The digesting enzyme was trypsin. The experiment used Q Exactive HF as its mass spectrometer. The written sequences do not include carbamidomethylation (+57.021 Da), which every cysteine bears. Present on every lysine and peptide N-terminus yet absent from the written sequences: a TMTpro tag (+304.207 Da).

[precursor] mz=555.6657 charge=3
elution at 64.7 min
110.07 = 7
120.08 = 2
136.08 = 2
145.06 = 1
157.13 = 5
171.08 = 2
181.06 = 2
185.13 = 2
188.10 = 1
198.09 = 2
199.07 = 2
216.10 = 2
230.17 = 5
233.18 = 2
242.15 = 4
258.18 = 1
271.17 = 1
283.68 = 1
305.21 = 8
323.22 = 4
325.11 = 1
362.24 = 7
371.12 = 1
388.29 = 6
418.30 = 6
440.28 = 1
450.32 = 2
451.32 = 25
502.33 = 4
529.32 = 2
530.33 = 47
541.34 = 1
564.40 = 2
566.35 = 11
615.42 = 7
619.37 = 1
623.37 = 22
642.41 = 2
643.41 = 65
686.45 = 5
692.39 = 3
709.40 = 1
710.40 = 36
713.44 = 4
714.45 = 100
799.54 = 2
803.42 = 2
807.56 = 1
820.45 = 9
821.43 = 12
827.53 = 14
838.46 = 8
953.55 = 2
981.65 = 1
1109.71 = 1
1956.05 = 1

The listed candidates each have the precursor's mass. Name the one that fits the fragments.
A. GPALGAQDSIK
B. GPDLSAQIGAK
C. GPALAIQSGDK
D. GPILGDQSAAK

Option C: GPALAIQSGDK. The number of matched b and y ions is 5 for A, 2 for B, 11 for C and 2 for D.

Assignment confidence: 99%
Explained peaks: 145.06 [int. SG], 157.13 [int. AL-28], 185.13 [int. AL], 188.10 [int. QS-28], 198.09 [int. QS-18], 216.10 [int. QS], 242.15 [int. IQ], 283.68 [y2^2], 305.21 [tag ion], 362.24 [b1], 451.32 [y1], 502.33 [a3], 530.33 [b3], 566.35 [y2], 615.42 [a4], 623.37 [y3], 643.41 [b4], 686.45 [a5], 692.39 [y4-18], 710.40 [y4], 714.45 [b5], 799.54 [a6], 820.45 [y5-18], 821.43 [y5-17], 827.53 [b6], 838.46 [y5]